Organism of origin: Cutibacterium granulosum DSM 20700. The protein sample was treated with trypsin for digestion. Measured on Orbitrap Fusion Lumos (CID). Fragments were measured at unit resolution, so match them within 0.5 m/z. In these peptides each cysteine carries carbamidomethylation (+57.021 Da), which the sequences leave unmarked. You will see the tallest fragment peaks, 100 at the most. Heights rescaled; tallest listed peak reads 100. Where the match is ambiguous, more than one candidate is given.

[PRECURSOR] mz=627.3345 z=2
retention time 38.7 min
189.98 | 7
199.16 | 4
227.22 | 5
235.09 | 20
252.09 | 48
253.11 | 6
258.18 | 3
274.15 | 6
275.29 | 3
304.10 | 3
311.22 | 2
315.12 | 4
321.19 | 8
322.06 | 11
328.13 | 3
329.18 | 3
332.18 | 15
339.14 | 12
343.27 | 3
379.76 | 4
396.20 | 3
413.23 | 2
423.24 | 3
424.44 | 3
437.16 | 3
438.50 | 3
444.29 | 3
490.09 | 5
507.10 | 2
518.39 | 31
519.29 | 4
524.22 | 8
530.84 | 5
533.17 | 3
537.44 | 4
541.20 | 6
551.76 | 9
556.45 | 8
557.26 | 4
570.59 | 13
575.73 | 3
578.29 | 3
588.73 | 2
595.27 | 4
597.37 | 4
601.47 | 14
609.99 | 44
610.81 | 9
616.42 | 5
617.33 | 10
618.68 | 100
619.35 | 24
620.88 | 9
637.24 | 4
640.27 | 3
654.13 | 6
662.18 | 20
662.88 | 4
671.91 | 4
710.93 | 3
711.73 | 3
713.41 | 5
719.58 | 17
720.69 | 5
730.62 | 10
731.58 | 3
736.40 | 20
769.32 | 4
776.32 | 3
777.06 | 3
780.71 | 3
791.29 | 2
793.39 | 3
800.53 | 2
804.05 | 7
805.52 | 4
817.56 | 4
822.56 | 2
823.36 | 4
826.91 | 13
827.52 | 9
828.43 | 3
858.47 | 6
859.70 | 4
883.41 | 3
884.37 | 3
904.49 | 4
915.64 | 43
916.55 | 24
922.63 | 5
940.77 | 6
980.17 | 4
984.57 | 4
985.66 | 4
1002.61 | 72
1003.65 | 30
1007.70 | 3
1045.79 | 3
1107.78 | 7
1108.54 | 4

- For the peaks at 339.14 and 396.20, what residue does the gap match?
  Gap 57.06: glycine (G), residue mass 57.02.

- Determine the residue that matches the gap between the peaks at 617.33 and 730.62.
  Subtraction gives 113.29, which matches the residue mass of leucine or isoleucine (L/I) (113.08).

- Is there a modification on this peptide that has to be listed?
  No reportable modification.

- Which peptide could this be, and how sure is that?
  - NHSGQIVSVGQK (confidence 99%)

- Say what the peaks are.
  y3 +GQK (332.18); y5 +SV (518.39); y6 +V (617.33); y7 +I (730.62); y8 +Q (858.47); y9 +G (915.64); y10 +S (1002.61); y11²⁺ +H (570.59); b2 +NH (252.09); b3 +S (339.14); b4 +G (396.20); b5 +Q (524.22); b6 +I (637.24); b7 +V (736.40); b8 +S (823.36); b9 +V (922.63); y2-NH3 (258.18); y4-H2O (413.23); y7-NH3 (713.41); y10-H2O (984.57); b2-NH3 (235.09); b3-H2O (321.19); b3-NH3 (322.06); b6-H2O (619.35); b9-H2O (904.49); a3 (311.22); p-H2O²⁺ (618.68); y5 13C (519.29); y7 13C (731.58); y9 13C (916.55); y10 13C (1003.65)

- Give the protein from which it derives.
  Glycerol kinase (glpK, A0A9X5LUC9), residues 23 to 34 (shared; other genes: 1).

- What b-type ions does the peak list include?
  b2, b3, b4, b5, b6, b7, b8 and b9.